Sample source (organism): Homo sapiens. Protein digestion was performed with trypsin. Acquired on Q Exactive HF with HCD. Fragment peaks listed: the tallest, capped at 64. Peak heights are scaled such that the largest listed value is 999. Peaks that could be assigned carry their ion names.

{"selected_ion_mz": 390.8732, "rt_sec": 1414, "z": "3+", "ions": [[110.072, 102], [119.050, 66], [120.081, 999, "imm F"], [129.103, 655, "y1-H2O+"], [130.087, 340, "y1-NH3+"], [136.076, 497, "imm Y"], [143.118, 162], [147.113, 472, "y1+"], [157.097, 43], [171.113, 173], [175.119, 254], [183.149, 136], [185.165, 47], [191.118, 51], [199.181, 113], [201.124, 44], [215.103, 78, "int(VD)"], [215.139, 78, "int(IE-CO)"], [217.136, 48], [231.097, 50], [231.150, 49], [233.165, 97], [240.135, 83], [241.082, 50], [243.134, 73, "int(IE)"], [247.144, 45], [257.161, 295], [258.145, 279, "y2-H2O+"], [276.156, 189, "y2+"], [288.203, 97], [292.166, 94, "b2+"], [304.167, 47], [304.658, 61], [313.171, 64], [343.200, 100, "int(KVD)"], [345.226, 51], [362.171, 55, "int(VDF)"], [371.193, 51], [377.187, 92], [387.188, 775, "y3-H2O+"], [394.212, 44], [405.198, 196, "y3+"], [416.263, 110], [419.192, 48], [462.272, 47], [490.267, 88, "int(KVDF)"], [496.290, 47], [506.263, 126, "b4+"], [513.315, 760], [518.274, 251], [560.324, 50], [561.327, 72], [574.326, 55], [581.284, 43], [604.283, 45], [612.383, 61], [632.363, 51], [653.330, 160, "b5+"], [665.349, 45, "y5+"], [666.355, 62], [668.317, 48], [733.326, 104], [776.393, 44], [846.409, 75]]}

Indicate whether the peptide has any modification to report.
No, none to report.

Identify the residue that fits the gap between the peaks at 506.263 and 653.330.
The gap is 147.067, which matches phenylalanine (F), residue mass 147.068.

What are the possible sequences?
YKVDFIEEK
Confidence: 99%
Next best: none close

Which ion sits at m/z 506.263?
m/z 506.263, ion b4+, the first 4 residues (YKVD), charge 1+.